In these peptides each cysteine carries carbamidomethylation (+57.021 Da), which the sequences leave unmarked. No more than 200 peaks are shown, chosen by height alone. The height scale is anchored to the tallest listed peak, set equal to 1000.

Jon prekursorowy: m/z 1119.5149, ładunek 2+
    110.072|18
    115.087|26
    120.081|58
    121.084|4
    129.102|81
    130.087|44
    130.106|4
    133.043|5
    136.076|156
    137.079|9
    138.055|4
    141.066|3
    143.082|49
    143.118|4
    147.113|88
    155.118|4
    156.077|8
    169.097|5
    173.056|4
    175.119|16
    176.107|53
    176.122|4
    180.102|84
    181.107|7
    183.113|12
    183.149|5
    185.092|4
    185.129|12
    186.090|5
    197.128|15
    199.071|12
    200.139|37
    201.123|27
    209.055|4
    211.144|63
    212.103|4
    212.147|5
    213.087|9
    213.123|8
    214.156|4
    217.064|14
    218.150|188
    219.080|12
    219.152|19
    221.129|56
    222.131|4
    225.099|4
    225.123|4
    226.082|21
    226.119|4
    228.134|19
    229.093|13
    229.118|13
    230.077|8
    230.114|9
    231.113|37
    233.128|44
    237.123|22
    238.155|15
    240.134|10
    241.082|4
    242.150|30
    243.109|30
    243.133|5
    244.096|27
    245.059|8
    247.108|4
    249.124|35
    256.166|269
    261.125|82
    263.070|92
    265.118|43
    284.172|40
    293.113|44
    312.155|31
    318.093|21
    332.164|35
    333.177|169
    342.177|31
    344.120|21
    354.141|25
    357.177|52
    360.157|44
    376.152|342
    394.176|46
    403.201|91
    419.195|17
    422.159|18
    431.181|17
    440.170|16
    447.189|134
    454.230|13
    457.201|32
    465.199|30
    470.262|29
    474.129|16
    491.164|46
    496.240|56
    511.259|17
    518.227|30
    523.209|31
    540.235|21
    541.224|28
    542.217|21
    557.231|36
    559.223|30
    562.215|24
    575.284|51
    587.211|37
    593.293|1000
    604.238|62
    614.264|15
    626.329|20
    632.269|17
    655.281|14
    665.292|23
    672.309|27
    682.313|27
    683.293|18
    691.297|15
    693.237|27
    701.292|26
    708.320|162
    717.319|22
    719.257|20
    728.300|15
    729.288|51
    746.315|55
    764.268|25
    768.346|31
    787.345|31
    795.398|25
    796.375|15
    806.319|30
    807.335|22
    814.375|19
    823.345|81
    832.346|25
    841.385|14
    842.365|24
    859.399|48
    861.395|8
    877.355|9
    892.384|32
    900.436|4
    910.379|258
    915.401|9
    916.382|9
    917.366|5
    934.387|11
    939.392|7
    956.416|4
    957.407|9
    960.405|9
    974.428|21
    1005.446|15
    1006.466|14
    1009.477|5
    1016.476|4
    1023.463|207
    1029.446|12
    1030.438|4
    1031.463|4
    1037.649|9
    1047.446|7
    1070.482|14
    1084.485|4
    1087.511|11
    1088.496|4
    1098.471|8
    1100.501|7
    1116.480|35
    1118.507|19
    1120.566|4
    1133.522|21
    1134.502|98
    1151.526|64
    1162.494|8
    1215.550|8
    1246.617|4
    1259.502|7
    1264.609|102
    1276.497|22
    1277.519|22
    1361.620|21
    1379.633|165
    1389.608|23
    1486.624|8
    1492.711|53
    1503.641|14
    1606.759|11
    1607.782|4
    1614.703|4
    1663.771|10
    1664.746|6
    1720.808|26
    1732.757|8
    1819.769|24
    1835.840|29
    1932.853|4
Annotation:
147.113  y1 +K
218.150  y2 +A
333.177  y3 +D
496.240  y4 +Y
593.293  y5 +P
708.320  y6 +D
823.345  y7 +D
910.379  y8 +S
1023.463  y9 +L
1151.526  y10 +Q
1264.609  y11 +L
1379.633  y12 +D
1492.711  y13 +I
1606.759  y14 +N
1663.771  y15 +G
1720.808  y16 +G
1835.840  y17 +D
143.082  b2 +AA
256.166  b3 +L
403.201  b4 +M[+15.9949]
518.227  b5 +D
632.269  b7 +GG
746.315  b8 +N
859.399  b9 +I
974.428  b10 +D
1087.511  b11 +L
129.102  y1-H2O
130.087  y1-NH3
200.139  y2-H2O
201.123  y2-NH3
575.284  y5-H2O
691.297  y6-NH3
806.319  y7-NH3
1005.446  y9-H2O
1133.522  y10-H2O
1134.502  y10-NH3
1361.620  y12-H2O
238.155  b3-H2O
454.230  b5-CH4SO
614.264  b7-H2O
682.313  b8-CH4SO
728.300  b8-H2O
729.288  b8-NH3
795.398  b9-CH4SO
841.385  b9-H2O
842.365  b9-NH3
956.416  b10-H2O
957.407  b10-NH3
1070.482  b11-NH3
115.087  a2
173.056  internal-DG
185.092  internal-DP-CO
185.129  internal-AL
213.087  internal-DP
214.156  internal-LQ-CO
228.134  internal-NI
229.093  internal-GGN
229.118  internal-ID
230.077  internal-DGG
242.150  internal-LQ
261.125  internal-LM[+15.9949]
263.070  internal-M[+15.9949]D
318.093  internal-SDD
332.164  internal-ALM[+15.9949]
342.177  internal-GGNI
344.120  internal-DGGN
357.177  internal-DLQ
376.152  internal-LM[+15.9949]D
447.189  internal-ALM[+15.9949]D
470.262  internal-IDLQ
136.076  immonium Y
130.106  y1-H2O iso1
137.079  immonium Y iso1
219.152  y2 iso1
Suggested sequence: AALM[+15.9949]DGGNIDLQLSDDPYDAK, near certain
Molecular formula: C94H148N24O37S
Monoisotopic mass: 2237.0158 Da
Precursor error: -0.2 ppm
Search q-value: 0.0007
Order not shown by the fragments: none

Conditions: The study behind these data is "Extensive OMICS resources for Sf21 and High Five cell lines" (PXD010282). Species listed for the study: Spodoptera frugiperda and Trichoplusia ni. Conditions of this sample: strain: Sf21; material: cells; extract: tryptic peptides, high pH reversed-phase prefractionated; method: MaxQuant Andromeda peak list, HCD FTMS. The protease used was trypsin. Fragments with a clear isotope pattern were recalculated as singly charged ions.